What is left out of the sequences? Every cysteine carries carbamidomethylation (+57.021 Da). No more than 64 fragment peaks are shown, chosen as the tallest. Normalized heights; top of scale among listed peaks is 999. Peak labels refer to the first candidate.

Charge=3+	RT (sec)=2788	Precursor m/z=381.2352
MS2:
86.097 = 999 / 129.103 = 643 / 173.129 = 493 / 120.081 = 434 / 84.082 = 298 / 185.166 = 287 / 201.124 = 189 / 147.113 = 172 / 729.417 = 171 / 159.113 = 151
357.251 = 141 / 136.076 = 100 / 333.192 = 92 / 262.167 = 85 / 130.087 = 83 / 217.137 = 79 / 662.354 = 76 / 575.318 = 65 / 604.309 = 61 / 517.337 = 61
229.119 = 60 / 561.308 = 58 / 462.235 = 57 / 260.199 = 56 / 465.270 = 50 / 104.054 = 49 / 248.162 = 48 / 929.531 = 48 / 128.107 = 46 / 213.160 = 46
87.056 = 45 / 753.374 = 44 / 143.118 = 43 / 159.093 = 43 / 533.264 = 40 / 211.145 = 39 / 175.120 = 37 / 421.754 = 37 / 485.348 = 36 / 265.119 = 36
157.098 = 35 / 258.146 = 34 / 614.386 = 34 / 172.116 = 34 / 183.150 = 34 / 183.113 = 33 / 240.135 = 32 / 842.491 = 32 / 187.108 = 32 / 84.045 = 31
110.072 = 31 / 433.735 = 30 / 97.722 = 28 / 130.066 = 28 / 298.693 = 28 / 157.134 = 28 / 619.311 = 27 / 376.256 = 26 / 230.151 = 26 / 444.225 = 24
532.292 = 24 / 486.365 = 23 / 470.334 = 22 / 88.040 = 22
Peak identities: 147.113 [y1] | 260.199 [y2] | 357.251 [y3] | 485.348 [y4] | 614.386 [y5] | 729.417 [y6] | 842.491 [y7] | 421.754 [y7^2] | 929.531 [y8] | 465.270 [y8^2] | 213.160 [b2] | 129.103 [y1-18] | 130.087 [y1-17] | 298.693 [y5-18^2] | 185.166 [a2] | 84.045 [imm(E-18)] | 84.082 [imm(K-17)] | 86.097 [imm(L/I)] | 88.040 [imm(D)]
Peptide candidates: {"VISLDEKPLK": "99%"}
Chemical formula: C52H92N12O16
Mass error: +7.3 ppm
Intensity explained: 51%
Termini: one end was not made by the enzyme
Order taken from the database: V1-I2

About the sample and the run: Taxon: Nematostella vectensis. The sample: material: whole polyps (3 females pooled); strain: North Carolina population; treatment: control (20 °C, normal conditions). Enzymatic digestion was performed using trypsin. Run on Q Exactive, fragmented with HCD.